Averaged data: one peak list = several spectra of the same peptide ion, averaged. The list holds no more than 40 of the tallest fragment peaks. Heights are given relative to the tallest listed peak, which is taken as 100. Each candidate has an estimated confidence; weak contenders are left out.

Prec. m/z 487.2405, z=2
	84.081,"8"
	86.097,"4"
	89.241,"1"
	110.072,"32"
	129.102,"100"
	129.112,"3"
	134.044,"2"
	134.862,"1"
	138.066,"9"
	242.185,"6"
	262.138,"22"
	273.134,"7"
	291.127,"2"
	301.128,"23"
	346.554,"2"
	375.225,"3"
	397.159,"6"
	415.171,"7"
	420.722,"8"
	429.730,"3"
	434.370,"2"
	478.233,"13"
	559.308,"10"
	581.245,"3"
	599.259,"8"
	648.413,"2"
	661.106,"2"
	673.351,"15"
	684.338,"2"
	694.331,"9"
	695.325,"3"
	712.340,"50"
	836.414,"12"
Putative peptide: HYNPSLKD
Assignment confidence: 0.99
Modifications: none; Chemical formula: C43H64N12O14; Share of listed intensity explained: 67%; Backbone bonds with an ion: 6 of 7; Residues the ladder does not order: P4-S5
Peak identities: K-NH3 immonium 84.08, L/I immonium 86.10, H immonium 110.07, y1+ 134.04, internal LK 242.19, y2+ 262.14, a2+ 273.13, b5-H2O++ 291.13, b2+ 301.13, y3+ 375.23, b3-H2O+ 397.16, b3+ 415.17, b7++ 420.72, precursor-H2O++ 478.23, y5+ 559.31, b5-H2O+ 581.25, b5+ 599.26, y6+ 673.35, a6+ 684.34, b6-H2O+ 694.33, b6-NH3+ 695.33, b6+ 712.34, y7+ 836.41

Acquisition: Fragment ions were generated by HCD.